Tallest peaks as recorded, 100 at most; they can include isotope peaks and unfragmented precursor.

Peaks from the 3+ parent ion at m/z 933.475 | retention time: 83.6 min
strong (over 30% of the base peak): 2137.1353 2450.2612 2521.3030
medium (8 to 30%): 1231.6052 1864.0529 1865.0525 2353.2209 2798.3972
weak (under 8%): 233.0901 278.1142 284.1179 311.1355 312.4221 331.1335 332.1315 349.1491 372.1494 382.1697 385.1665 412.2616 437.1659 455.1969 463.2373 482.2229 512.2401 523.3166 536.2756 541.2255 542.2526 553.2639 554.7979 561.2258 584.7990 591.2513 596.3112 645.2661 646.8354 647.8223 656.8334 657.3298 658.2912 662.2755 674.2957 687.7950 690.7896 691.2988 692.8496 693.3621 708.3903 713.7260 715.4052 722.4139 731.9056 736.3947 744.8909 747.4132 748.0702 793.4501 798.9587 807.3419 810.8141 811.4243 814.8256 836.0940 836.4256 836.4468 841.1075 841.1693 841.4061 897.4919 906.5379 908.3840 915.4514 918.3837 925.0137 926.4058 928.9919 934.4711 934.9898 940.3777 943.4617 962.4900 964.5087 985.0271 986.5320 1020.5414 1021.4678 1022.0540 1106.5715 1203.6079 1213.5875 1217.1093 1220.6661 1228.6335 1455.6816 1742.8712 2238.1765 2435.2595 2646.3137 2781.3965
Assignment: YNAPDTPALLQQAALPLLTNDDC[Carbamidomethyl]KR
Confidence: 0.99
Mods: carbamidomethylation on C23; Chemical formula: C121H196N34O40S; Calculated mass: 2797.4069 Da; Intensity explained: 66%; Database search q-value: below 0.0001; Neutral mass: 2797.403 Da; Stretches of unproven order: Y1-N2, Q11-L15, P16-L17, N20-D22, C23-R25
Assignments:
278.1142,b_2
331.1335,b_3-H2O
349.1491,b_3
463.2373,y_3
482.2229,internal PDTPA
561.2258,b_5
662.2755,b_6
807.3419,y_6
841.1075,y_23^3+
908.3840,y_7
915.4514,a_9
943.4617,b_9
985.0271,y_17^2+
1020.5414,y_18^2+
1021.4678,y_8
1213.5875,y_10-H2O
1217.1093,y_22-NH3^2+
1231.6052,y_10
1742.8712,y_15
2137.1353,y_19
2238.1765,y_20
2353.2209,y_21
2450.2612,y_22
2521.3030,y_23
2798.3972,p

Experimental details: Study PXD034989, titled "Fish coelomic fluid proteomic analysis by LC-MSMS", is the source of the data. The digest was prepared with trypsin. The mass spectrometer was timsTOF Pro.